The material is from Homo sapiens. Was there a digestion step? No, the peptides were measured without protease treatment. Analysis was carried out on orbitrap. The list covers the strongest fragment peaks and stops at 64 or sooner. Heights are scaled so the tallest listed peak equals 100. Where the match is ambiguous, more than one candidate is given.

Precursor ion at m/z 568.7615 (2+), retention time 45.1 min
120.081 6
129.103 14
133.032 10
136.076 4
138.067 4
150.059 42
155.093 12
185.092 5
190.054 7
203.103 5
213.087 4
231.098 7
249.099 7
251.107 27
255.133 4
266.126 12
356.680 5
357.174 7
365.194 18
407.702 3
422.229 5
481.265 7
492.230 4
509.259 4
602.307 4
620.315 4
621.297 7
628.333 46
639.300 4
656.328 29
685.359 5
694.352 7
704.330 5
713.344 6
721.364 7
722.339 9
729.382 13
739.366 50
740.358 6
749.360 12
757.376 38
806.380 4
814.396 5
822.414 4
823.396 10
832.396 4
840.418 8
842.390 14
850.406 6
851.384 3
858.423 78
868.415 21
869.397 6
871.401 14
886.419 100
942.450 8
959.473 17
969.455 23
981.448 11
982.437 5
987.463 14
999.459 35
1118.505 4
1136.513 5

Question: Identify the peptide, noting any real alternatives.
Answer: HQRSFTETM (0.99)

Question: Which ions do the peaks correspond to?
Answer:
886.419	b7
858.423	a7
739.366	b6-H2O
628.333	a5
150.059	y1
757.376	b6
999.459	y8
656.328	b5
251.107	y2
969.455	b8-H2O
868.415	b7-H2O
959.473	a8
987.463	b8
871.401	y7
729.382	a6
266.126	b2
981.448	y8-H2O
481.265	a4
249.099	b2-NH3
231.098	internal-TE
120.081	imm F
869.397	b7-NH3
1136.513	parent
422.229	b3
203.103	internal-TE-CO
982.437	y8-NH3
509.259	b4
213.087	internal-TE-H2O
255.133	b4++
639.300	b5-NH3
492.230	b4-NH3

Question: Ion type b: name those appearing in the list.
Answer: b2, b3, b4, b5, b6, b7 and b8.